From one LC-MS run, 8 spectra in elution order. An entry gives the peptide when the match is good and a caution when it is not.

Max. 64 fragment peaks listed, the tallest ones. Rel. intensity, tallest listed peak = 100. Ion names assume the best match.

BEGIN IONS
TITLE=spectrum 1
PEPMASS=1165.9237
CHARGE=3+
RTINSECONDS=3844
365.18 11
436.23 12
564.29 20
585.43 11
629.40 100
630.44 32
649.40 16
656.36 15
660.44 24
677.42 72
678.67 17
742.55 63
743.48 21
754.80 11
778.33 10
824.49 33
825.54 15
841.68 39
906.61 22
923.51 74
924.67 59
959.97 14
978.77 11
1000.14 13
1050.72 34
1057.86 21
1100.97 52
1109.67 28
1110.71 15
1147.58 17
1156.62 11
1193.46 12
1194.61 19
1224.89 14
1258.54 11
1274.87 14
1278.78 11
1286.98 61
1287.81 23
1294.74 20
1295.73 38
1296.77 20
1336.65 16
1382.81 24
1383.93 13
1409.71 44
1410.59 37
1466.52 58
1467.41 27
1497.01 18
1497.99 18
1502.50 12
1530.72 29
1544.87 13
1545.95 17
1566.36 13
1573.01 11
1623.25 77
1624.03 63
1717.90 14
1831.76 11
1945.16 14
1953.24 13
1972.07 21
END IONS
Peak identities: 629.40 -> y7, 742.55 -> y8, 841.68 -> y9, 1294.74 -> y14, 1544.87 -> y16, 1193.46 -> y24 2+, 1286.98 -> y26 2+, 1336.65 -> y27 2+, 1409.71 -> y28 2+, 1466.52 -> y29 2+, 1530.72 -> y31 2+, 1623.25 -> y33 2+, 365.18 -> b3, 436.23 -> b4, 564.29 -> b6, 677.42 -> b7, 824.49 -> b8, 923.51 -> b9, 1109.67 -> b11, 1295.73 -> b12, 1382.81 -> b13, 1057.86 -> b20 2+, 660.44 -> b7-NH3, 649.40 -> a7, 906.61 -> y19-H2O 2+ or b9-NH3, 1100.97 -> y23 2+ or b21 2+, 630.44 -> y7 iso1, 743.48 -> y8 iso1, 825.54 -> b8 iso1, 1110.71 -> b11 iso1, 1296.77 -> b12 iso1, 1383.93 -> b13 iso1
Possible identities:
- IHNAGAIFVGEWSPVSLGDYSAGSTHVLPTGGAAR with an M+1 precursor | 99%
Molecular formula: C156H236N44O48; Bonds covered: 16 of 34; Order not fixed by the main ion series: I1-H2, G5-A6, G10-E11, P14-D19, A22-H26, P29-R35

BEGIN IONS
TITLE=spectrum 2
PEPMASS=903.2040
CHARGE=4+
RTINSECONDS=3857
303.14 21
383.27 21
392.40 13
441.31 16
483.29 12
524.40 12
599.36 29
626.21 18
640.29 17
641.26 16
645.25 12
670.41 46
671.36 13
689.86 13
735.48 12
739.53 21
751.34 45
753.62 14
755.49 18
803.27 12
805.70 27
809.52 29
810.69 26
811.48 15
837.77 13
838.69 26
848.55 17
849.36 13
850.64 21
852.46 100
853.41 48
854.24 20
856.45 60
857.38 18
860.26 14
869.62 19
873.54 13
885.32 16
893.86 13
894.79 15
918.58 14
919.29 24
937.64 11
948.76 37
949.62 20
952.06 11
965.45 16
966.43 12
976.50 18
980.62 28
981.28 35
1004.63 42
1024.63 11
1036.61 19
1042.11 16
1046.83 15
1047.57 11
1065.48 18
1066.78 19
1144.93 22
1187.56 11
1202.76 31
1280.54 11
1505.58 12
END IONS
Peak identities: 383.27 -> y3, 640.29 -> y6, 755.49 -> y7, 852.46 -> y8, 965.45 -> y9, 483.29 -> y9 2+, 1036.61 -> y10, 805.70 -> y15 2+, 735.48 -> y21 3+, 1004.63 -> y28 3+, 599.36 -> b5, 670.41 -> b6, 856.45 -> b7, 671.36 -> b6 iso1, 853.41 -> y8 iso1, 857.38 -> b7 iso1, 966.43 -> y9 iso1
Possible identities:
- LVEEQAWPMYASGQIKPAPVETFALPDAADAHR with an M+1 precursor | 90%
Molecular formula: C163H246N42O49S; Bonds covered: 11 of 32; Order not fixed by the main ion series: L1-Q5, P8-S12, G13-A18, P19-F23, A28-D30, A31-R33

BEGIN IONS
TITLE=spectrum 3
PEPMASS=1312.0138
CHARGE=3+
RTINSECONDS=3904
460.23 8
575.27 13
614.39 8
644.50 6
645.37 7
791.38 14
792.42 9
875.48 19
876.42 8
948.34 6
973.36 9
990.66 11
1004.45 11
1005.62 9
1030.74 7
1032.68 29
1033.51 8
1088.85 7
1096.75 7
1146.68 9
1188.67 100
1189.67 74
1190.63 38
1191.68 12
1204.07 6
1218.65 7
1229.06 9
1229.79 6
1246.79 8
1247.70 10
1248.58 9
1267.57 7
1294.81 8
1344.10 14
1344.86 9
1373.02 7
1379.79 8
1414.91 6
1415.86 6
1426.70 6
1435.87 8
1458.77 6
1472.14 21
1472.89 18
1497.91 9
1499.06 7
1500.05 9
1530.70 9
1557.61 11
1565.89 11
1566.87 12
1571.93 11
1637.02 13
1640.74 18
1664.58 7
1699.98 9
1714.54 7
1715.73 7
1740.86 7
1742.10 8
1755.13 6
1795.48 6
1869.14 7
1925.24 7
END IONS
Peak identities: 460.23 -> y4, 575.27 -> y5, 791.38 -> y7, 1188.67 -> y11, 1530.70 -> y14, 1740.86 -> y16, 948.34 -> y18 2+, 1294.81 -> y25 2+, 990.66 -> b11, 1246.79 -> b14, 1414.91 -> b16, 1640.74 -> b18, 1869.14 -> b20, 644.50 -> b7-H2O, 1218.65 -> a14, 792.42 -> y7 iso1, 1189.67 -> y11 iso1, 1415.86 -> b16 iso1
Possible identities:
- TFSGLGVSAGIGQAPALLVEPAPGLPARDPKGDTDDDVAR with an M+3 precursor | 70%
- TFSGLGVSAGIGQ[+0.9840]APALLVEPAPGLPARDPKGDTDDDVAR with an M+2 precursor | 20%
The extra dalton could be deamidation or an isotope peak.

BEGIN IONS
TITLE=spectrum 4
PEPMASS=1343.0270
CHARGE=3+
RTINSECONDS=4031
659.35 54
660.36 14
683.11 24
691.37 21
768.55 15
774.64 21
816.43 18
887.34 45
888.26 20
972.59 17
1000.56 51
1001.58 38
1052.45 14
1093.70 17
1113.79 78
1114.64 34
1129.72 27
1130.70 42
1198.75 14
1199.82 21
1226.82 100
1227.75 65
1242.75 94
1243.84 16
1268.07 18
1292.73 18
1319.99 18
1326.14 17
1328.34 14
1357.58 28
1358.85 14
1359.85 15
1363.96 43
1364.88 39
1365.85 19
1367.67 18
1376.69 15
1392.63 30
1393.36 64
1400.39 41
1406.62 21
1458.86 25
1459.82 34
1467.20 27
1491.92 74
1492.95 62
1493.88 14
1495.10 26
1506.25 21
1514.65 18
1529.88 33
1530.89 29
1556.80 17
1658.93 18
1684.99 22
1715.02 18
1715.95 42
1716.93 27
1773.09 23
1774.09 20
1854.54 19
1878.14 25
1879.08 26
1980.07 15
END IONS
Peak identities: 659.35 -> y5, 887.34 -> y7, 1000.56 -> y8, 1129.72 -> y9, 1242.75 -> y10, 1458.86 -> y12, 1529.88 -> y13, 1715.02 -> y15, 1268.07 -> y23 2+, 1400.39 -> y25 2+, 683.11 -> b12 2+, 1392.63 -> b26 2+, 660.36 -> y5 iso1, 888.26 -> y7 iso1, 1243.84 -> y10 iso1, 1530.89 -> y13 iso1
Possible identities:
- RFALPN[+0.9840]STILIHQPAMGQATYGQATDIEILDNEIQR with an M+1 precursor | 55%
- RFALPNSTILIHQPAMGQATYGQATDIEILDN[+0.9840]EIQR with an M+1 precursor | 20%

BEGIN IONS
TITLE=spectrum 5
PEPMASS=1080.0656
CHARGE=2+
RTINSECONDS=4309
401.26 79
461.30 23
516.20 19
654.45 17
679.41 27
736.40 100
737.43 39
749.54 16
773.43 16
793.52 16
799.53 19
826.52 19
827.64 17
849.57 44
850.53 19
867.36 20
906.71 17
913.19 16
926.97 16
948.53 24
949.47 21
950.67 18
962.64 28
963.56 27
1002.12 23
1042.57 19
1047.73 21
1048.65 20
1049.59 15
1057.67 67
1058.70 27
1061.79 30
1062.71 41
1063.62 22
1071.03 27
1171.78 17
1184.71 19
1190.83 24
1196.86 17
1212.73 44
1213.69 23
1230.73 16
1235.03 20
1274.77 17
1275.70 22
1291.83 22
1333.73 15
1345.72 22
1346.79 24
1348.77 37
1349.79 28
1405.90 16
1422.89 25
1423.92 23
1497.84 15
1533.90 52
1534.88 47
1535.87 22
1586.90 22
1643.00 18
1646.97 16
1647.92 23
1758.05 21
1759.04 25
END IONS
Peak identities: 401.26 -> y3, 516.20 -> y4, 679.41 -> y5, 736.40 -> y6, 849.57 -> y7, 962.64 -> y8, 1190.83 -> y10, 1348.77 -> y12, 1533.90 -> y14, 1646.97 -> y15, 1196.86 -> b13, 1422.89 -> b15, 1643.00 -> b17, 1758.05 -> b18, 1274.77 -> y11-NH3, 793.52 -> b9-NH3, 1405.90 -> b15-NH3, 654.45 -> a8, 1291.83 -> y11 or b14-H2O, 737.43 -> y6 iso1, 1349.79 -> y12 iso1, 1423.92 -> b15 iso1, 1534.88 -> y14 iso1, 1759.04 -> b18 iso1
Possible identities:
- GVGGLQLGQGTIDLLGYDPER with an M+1 precursor | 99%
Molecular formula: C94H152N26O32; Bonds covered: 10 of 20; Order not fixed by the main ion series: G1-Q6, G8-Q9, G10-T11, I12-D13, P19-R21

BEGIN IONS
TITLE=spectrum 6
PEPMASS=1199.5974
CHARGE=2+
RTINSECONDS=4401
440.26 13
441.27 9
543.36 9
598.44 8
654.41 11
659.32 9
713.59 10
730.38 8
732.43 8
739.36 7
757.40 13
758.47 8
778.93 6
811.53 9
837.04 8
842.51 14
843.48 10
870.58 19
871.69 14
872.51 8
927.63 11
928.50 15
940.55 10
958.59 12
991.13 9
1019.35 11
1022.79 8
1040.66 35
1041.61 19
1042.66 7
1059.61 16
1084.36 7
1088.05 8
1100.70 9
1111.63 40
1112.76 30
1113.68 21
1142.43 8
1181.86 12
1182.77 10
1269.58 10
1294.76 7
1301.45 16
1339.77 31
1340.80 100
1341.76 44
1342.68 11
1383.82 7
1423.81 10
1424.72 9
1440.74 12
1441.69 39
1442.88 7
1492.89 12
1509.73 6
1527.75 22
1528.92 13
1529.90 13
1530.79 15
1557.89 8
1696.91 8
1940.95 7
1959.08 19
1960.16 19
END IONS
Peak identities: 440.26 -> y4, 598.44 -> y6, 842.51 -> y8, 1111.63 -> y11, 1339.77 -> y13, 1527.75 -> y15, 543.36 -> b6, 757.40 -> b8, 870.58 -> b9, 1383.82 -> b14, 1509.73 -> y15-H2O, 739.36 -> b8-H2O, 1040.66 -> b11-H2O, 1940.95 -> b20-NH3, 940.55 -> y9-NH3 or b10-NH3, 1440.74 -> y14 or b15, 758.47 -> b8 iso1, 1041.61 -> b11-H2O iso1, 1112.76 -> y11 iso1, 1528.92 -> y15 iso1
Possible identities:
- DTAAALDVISTPMPGDPFSAPPAR with an M+1 precursor | 90%
Molecular formula: C105H165N27O35S; Bonds covered: 9 of 23; Order not fixed by the main ion series: D1-L6, D7-V8, S10-T11, P12-M13, G15-D16, P17-F18, S19-A20, P21-R24

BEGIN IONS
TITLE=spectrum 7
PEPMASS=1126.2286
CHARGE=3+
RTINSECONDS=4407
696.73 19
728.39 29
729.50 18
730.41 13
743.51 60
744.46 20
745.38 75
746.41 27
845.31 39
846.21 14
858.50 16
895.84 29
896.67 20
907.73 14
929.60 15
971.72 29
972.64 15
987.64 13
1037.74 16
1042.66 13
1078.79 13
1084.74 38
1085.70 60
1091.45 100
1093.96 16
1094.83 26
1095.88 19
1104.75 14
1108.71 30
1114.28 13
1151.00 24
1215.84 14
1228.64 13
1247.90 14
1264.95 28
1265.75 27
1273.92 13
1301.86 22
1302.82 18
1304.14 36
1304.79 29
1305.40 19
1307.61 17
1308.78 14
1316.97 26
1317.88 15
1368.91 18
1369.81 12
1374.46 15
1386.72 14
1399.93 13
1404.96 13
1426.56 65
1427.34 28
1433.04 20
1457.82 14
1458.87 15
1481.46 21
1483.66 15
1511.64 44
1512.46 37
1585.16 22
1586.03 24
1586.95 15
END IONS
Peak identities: 745.38 -> y7, 858.50 -> y8, 929.60 -> y9, 1042.66 -> y10, 1091.45 -> y20 2+, 1304.14 -> y24 2+, 1368.91 -> y25 2+, 1426.56 -> y26 2+, 1511.64 -> y28 2+, 746.41 -> y7 iso1
Possible identities:
- ALGLGIDEPVETYSTSTHLFSDLAIPEDATGR with an M+1 precursor | 90%
Molecular formula: C148H231N37O53; Bonds covered: 9 of 31; Order not fixed by the main ion series: A1-L4, G5-I6, P9-T12, Y13-D22, P26-R32

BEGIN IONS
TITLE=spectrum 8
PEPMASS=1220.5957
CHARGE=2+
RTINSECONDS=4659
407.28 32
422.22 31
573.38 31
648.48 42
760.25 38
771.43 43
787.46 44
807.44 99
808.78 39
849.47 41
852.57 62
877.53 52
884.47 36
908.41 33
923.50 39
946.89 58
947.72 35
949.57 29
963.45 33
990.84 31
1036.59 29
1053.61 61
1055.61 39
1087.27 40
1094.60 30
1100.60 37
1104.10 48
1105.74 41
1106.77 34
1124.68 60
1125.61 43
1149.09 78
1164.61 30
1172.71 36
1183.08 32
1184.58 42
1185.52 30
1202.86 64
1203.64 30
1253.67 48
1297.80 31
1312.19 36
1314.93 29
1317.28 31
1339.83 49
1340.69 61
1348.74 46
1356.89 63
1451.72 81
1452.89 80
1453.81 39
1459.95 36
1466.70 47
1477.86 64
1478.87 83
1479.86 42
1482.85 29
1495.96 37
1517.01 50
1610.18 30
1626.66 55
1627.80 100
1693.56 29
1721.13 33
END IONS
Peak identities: 422.22 -> y3, 648.48 -> y5, 877.53 -> y7, 990.84 -> y8, 1105.74 -> y9, 1348.74 -> y11, 1477.86 -> y12, 1149.09 -> y19 2+, 1184.58 -> y20 2+, 573.38 -> b6, 849.47 -> b8, 1106.77 -> y9 iso1
Possible identities:
- AAEDGEFEIEQDDLTQLLFQK with an M+1 precursor | 90%
Molecular formula: C107H163N25O40; Bonds covered: 11 of 20; Order not fixed by the main ion series: E3-E6, F7-E8, Q11-D12, T15-Q16, F19-K21

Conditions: The sample originates from Cutibacterium granulosum DSM 20700. Cleavage enzyme: trypsin. Recorded with CID fragmentation (instrument: Orbitrap Fusion Lumos). Expect fragment mass errors of up to 0.5 m/z.